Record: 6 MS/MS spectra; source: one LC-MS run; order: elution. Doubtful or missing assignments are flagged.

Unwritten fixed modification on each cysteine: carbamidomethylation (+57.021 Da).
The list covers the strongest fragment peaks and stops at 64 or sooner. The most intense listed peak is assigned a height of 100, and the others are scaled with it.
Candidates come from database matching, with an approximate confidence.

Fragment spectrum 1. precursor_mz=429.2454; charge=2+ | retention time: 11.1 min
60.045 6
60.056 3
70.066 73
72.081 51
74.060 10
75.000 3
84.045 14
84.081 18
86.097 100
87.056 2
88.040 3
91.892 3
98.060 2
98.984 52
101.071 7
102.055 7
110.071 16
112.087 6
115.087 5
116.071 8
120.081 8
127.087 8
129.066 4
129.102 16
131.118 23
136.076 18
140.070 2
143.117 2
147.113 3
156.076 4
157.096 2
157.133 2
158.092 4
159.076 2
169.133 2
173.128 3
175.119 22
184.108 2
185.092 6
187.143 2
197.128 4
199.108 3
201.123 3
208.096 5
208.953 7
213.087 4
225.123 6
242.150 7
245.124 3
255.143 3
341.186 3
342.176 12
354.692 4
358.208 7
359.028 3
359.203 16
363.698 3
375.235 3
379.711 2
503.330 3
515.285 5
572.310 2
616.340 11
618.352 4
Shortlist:
1) LQTGVPSR, unlikely
Marked peaks: immonium S = 60.045; immonium P = 70.066; immonium V = 72.081; immonium T = 74.060; immonium Q-NH3 = 84.045; immonium L/I = 86.097; immonium Q = 101.071; immonium R-NH3 = 112.087; internal GV-CO = 129.102; internal GV = 157.096; y(1)-NH3 = 158.092; internal TG = 159.076; internal VP-CO = 169.133; y(1) = 175.119; internal PS = 185.092; internal VP = 197.128; b(2)-NH3 = 225.123; b(2) = 242.150; y(2)-NH3 = 245.124; y(3)-NH3 = 342.176; y(3) = 359.203; y(7)-H2O²⁺ = 363.698; y(6) = 616.340

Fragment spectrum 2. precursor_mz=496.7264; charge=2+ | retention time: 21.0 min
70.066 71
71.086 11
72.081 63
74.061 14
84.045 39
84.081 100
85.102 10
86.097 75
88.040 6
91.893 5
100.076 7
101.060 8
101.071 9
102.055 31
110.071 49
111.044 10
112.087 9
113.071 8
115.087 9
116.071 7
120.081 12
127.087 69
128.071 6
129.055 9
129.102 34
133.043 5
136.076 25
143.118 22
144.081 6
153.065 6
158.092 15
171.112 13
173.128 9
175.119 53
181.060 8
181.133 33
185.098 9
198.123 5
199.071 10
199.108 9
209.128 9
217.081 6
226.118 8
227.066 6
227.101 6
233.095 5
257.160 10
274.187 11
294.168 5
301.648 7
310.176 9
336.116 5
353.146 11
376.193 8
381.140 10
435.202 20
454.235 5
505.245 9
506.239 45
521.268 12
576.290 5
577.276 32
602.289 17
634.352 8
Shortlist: no confident match

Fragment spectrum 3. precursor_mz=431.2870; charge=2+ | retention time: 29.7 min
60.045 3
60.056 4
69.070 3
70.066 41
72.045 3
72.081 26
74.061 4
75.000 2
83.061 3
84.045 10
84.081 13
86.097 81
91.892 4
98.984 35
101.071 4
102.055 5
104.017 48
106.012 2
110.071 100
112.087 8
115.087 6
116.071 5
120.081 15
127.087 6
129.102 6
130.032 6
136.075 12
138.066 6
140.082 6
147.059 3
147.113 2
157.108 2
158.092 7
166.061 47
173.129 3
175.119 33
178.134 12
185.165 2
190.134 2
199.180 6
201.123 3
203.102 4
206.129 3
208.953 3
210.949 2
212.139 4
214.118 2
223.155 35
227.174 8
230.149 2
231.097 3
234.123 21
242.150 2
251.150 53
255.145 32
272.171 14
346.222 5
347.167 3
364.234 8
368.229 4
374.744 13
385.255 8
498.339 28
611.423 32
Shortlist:
1) IHLLLPR, probable
Modified residues: none | Chemical formula: C41H72N12O8 | Calculated mass: 860.5596 Da | Share of listed intensity explained: 59% | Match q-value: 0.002 | Species: Vicugna pacos
Marked peaks: immonium P = 70.066; immonium L/I = 86.097; immonium H = 110.071; immonium R-NH3 = 112.087; y(1)-H2O = 157.108; y(1)-NH3 = 158.092; y(1) = 175.119; internal LL-CO = 199.180; a(2) = 223.155; internal LL = 227.174; b(2) = 251.150; y(2)-NH3 = 255.145; y(2) = 272.171; b(3)-H2O = 346.222; b(3) = 364.234; y(3)-NH3 = 368.229; y(6)²⁺ = 374.744; y(3) = 385.255; y(4) = 498.339; y(5) = 611.423

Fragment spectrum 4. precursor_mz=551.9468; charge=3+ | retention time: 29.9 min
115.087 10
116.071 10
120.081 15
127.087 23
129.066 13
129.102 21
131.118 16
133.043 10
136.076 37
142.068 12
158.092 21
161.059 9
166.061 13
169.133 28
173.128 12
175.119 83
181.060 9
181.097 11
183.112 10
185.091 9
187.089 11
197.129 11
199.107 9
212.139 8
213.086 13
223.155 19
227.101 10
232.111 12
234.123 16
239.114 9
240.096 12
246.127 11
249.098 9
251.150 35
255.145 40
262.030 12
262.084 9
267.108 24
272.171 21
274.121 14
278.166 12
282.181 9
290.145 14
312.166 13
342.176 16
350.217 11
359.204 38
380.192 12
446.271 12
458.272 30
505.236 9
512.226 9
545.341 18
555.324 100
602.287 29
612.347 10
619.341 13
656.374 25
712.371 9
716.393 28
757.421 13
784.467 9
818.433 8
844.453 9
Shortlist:
1) NM[Oxidation]IHISEPPTETLR, likely
Marked peaks: y(1)-NH3 = 158.092; y(1) = 175.119; b(2) = 262.084; b(4) = 512.226; y(5) = 619.341; y(6) = 716.393

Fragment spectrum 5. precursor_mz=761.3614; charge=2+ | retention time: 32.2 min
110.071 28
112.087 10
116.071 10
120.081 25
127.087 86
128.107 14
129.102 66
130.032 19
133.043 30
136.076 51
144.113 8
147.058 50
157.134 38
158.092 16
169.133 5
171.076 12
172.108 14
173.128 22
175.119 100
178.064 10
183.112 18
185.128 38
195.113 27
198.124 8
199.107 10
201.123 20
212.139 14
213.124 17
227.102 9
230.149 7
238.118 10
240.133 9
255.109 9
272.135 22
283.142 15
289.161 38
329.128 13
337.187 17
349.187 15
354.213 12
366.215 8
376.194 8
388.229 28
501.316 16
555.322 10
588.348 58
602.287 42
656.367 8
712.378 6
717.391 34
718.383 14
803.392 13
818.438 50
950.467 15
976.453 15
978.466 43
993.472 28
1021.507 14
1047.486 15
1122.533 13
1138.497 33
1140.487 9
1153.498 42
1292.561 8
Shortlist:
1) VGTKCCTLPESNR, likely
Marked peaks: immonium R-NH3 = 112.087; a(2) = 129.102; immonium C(cam) = 133.043; y(1)-NH3 = 158.092; y(1) = 175.119; a(3) = 230.149; b(3)-H2O = 240.133; y(2)-NH3 = 272.135; y(2) = 289.161; y(6)-H2O²⁺ = 349.187; y(3) = 376.194; y(5) = 602.287; y(8) = 976.453

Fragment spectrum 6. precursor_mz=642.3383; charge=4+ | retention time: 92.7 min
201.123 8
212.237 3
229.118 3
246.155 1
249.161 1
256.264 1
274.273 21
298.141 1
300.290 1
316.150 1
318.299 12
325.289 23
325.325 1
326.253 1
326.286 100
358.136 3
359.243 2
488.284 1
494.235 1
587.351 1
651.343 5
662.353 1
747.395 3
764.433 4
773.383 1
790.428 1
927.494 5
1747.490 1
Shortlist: no peptide assigned

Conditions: Organism: Vicugna pacos. The study asks how follicular fluid and oviductal fluid from the peri-ovulatory female tract shape alpaca sperm capacitation. Pooled sperm were incubated in Fert-TALP alone or with 20% follicular or oviductal fluid, and sperm function and proteomes were compared. The fluids themselves were also profiled. The runs here are duplicate injections of pooled follicular fluid. Fluids centrifuged and filtered; 20 µg protein run into 10% SDS-PAGE, Coomassie stained, lane excised, reduced, alkylated, trypsin in-gel digested, Zip-Tip C18 desalted; nanoLC (EASY-nLC 1000) on Q Exactive, data-dependent MS/MS. Experimental condition: material: follicular fluid; time: preovulatory (7-9 mm follicles). Proteolytic enzyme: trypsin. Instrument: Q Exactive (fragmentation by HCD).